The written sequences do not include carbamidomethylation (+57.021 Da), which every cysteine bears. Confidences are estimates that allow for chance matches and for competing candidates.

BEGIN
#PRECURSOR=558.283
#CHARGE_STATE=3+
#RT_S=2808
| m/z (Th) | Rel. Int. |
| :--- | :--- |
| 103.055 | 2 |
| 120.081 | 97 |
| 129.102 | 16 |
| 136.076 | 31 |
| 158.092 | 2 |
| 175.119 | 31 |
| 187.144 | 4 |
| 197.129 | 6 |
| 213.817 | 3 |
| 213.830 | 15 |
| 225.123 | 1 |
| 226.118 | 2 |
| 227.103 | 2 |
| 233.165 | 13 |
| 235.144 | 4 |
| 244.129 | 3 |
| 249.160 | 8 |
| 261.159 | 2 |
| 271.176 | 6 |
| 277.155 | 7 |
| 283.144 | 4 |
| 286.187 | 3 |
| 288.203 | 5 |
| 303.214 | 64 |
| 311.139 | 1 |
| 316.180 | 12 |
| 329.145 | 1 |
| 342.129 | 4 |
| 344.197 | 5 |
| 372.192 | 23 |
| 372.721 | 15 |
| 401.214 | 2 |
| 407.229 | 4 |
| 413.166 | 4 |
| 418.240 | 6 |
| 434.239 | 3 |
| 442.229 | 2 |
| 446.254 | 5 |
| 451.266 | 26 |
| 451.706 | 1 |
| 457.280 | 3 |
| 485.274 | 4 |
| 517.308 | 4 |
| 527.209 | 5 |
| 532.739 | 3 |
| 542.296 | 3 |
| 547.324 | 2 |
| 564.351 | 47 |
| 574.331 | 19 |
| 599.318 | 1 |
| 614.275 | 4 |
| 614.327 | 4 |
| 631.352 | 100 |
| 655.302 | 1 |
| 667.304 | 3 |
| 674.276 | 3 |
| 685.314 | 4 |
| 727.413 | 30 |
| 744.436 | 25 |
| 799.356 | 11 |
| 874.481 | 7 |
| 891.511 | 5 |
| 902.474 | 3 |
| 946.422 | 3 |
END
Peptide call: GSKPEDANFYLYLR 0.99
Mods: none
Intensity explained: 47%
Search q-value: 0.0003
Neutral mass: 1671.827 Da
Marked peaks: 175.119 = y1, 288.203 = y2, 451.266 = y3, 564.351 = y4, 727.413 = y5, 874.481 = y6, 614.275 = b6, 685.314 = b7, 799.356 = b8, 946.422 = b9, 158.092 = y1-17, 271.176 = y2-17, 434.239 = y3-17, 547.324 = y4-17, 667.304 = b7-18, 227.103 = internal PE, 249.160 = internal YL-28, 277.155 = internal YL, 283.144 = internal FY-28, 311.139 = internal FY, 342.129 = internal PED, 413.166 = internal PEDA, 442.229 = internal SKPE, 527.209 = internal PEDAN, 674.276 = internal PEDANF, 120.081 = imm(F), 136.076 = imm(Y)

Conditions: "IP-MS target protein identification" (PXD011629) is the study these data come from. Conditions of this sample: material: SDS-PAGE gel band of immunoprecipitate; treatment: immunoprecipitation with monoclonal antibody; extract: antibody pull-down, in-gel digest. The digesting enzyme was trypsin. Fragmented by HCD.